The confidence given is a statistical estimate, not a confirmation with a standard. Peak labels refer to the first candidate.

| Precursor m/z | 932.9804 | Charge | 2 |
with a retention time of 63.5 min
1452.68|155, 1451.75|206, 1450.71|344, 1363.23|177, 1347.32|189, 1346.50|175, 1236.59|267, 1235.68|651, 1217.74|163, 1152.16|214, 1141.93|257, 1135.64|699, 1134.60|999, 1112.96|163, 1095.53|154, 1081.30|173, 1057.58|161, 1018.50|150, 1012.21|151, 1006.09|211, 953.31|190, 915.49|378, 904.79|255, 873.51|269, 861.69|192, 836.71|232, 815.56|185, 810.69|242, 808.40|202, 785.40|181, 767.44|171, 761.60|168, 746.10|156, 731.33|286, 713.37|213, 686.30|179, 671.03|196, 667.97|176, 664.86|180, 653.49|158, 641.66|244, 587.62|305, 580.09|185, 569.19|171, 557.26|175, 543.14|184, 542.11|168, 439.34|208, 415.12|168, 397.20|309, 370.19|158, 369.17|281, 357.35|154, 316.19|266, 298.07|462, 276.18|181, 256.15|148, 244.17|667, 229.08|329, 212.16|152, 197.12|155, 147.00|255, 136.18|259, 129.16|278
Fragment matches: y1 +K = 147.00 | y2 +P = 244.17 | y3 +L = 357.35 | y10 = 1134.60 | y11 +T = 1235.68 | y13 +SQ = 1450.71 | b2 +LD = 229.08 | b3 +S = 316.19 | b4 +V = 415.12 | b7 +SQT = 731.33 | b9 +PS = 915.49 | y1-H2O = 129.16 | b3-H2O = 298.07 | b4-H2O = 397.20 | b7-H2O = 713.37 | Y immonium = 136.18 | y10 isotope = 1135.64 | y11 isotope = 1236.59 | y13 isotope = 1451.75
Match: LDSVSQTPSSYIETLPK
Confidence in the match: 0.99
PTMs: none; Monoisotopic mass: 1863.9466 Da; Matched intensity: 46%; Bond coverage: 9 of 16; Protein's organism: Xenopus laevis; Observed mass: 1863.946 Da; Stretches of unproven order: L1-D2, S5-Q6, P8-S9, S10-T14

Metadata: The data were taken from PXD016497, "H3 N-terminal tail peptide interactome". The sample analysed here came from Xenopus laevis. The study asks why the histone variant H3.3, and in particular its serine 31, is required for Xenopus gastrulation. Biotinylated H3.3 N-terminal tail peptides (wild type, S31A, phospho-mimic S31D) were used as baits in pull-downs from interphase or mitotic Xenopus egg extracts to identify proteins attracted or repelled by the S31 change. Recorded for this sample: material: egg extract; extract: biotinylated H3.3 N-terminal tail peptide pull-down, streptavidin beads. For digestion, trypsin was used. The mass spectrometer used was Orbitrap Fusion, with HCD as the fragmentation method. Fragment masses are of low resolution, good to about 0.5 m/z.